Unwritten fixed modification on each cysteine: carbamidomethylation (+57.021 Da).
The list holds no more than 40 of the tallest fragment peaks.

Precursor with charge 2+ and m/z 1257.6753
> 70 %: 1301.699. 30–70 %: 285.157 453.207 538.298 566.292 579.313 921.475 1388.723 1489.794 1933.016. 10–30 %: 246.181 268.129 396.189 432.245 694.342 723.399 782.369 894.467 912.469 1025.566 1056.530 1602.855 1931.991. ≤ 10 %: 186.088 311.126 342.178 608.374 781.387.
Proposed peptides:
#1 QGVQGITDLITSPGLINLDFADVK, 0.90
Mods: none | Error: -0.7 ppm | Species: Streptococcus mutans | Residues the ladder does not order: Q1-G2, Q4-L9, P13-I16, N17-L18, A21-D22, V23-K24
Ion assignments:
186.088 b2
246.181 y2
268.129 b3-NH3
285.157 b3
342.178 internal-GVQG
396.189 b4-NH3
432.245 y4
453.207 b5-NH3
566.292 b6-NH3
579.313 y5
608.374 internal-PGLINL
694.342 y6
781.387 b8-H2O
782.369 b8-NH3
894.467 b9-H2O
912.469 b9
921.475 y8
1025.566 b10
1301.699 y12
1388.723 y13
1489.794 y14
1602.855 y15

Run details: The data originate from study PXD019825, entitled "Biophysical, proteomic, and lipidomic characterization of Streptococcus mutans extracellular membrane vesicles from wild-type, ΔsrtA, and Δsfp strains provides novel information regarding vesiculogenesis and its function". The biological source of the sample is Streptococcus mutans serotype C. Enzyme: trypsin. These spectra were measured on Q Exactive HF.